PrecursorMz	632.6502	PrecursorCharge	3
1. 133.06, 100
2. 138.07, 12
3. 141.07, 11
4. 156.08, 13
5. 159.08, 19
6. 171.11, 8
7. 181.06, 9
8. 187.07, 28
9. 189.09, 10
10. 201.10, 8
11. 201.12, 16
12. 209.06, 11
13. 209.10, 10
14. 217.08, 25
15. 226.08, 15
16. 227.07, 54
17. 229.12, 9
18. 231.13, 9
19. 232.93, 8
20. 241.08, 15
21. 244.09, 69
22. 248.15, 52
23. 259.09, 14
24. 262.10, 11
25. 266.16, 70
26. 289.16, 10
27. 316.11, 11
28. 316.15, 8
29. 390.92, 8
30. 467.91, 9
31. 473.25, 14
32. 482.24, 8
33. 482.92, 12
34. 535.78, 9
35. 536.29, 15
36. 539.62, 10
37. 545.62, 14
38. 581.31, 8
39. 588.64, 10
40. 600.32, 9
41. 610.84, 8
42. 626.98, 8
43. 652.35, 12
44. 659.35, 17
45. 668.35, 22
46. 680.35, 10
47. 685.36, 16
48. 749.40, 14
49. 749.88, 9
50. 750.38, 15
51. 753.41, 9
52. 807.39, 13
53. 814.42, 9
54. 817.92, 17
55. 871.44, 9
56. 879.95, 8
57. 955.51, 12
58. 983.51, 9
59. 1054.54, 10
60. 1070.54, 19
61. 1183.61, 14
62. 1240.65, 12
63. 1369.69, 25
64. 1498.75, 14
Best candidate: HKSEVAHRFKDLGEEN [firm, 99%]
PTMs: none | Elemental formula: C81H126N26O27 | Calculated mass: 1894.9286 Da | Cleavages seen: 11 of 15 | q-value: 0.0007 | Source protein: Albumin (ALB, P02768) | Precursor neutral mass: 1894.929 Da
What each peak is:
133.06 y(1)+
266.16 b(2)+
244.09 y(2)-H2O+
248.15 b(2)-H2O+
187.07 internal GE
217.08 internal SE
668.35 b(11)++
159.08 internal GE-CO
817.92 b(14)++
659.35 b(11)-H2O++
201.12 internal EV-CO
241.08 internal EE-H2O
259.09 internal EE
473.25 b(8)++
807.39 y(14)-NH3++
652.35 b(6)+
262.10 y(2)+
316.11 internal GEE
209.10 internal AH
189.09 internal SE-CO
229.12 internal EV
871.44 y(15)-NH3++
753.41 b(13)++
581.31 b(5)+
482.24 b(4)+
610.84 b(10)++
879.95 y(15)++
626.98 prec-NH3+++
171.11 internal VA

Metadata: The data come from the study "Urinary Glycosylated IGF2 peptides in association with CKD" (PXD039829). This one is from Homo sapiens. Experimental condition: material: urine; method: CE-MS/MS, Orbitrap Velos, positive mode, HCD. Note that the peptides were measured with no protease digestion.